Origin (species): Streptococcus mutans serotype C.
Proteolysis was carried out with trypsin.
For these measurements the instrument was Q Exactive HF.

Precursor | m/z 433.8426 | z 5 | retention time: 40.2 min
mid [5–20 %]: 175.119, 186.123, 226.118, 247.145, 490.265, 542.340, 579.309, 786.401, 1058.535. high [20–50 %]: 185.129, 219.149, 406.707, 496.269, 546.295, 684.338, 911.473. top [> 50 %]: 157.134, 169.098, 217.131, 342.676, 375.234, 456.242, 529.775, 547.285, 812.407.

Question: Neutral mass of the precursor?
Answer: In daltons, 2164.177, from (m/z − 1.00728) × 5.

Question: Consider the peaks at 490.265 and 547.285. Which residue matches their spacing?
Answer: gap=57.020; residue=glycine (G); residue mass=57.021

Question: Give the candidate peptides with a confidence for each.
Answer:
1. IAPALKDGKNVFVGAHGN(+0.98)SIR - firm

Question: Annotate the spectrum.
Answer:
a2 157.134
int(AP) 169.098
y1 175.119
b2 185.129
int(GK) 186.123
int(VF-CO) 219.149
int(VF) 247.145
y6++ 342.676
y3 375.234
y8++ 406.707
y9++ 456.242
y4 490.265
y10++ 529.775
y5 547.285
y11++ 579.309
y6 684.338
y15++ 786.401
y8 812.407
y9 911.473
y10 1058.535

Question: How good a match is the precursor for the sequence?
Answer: The error is +0.6 ppm relative to the theoretical m/z of 433.8423.

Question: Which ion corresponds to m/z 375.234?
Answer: Identity of m/z 375.234: y3 - the last 3 residues (SIR), charge 1+.

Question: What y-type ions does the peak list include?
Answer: y1, y3, y4, y5, y6, y8, y9, y10, y11 and y15.

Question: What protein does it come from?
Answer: 2,3-bisphosphoglycerate-dependent phosphoglycerate mutase (gpmA, P59161), residues 167 to 187.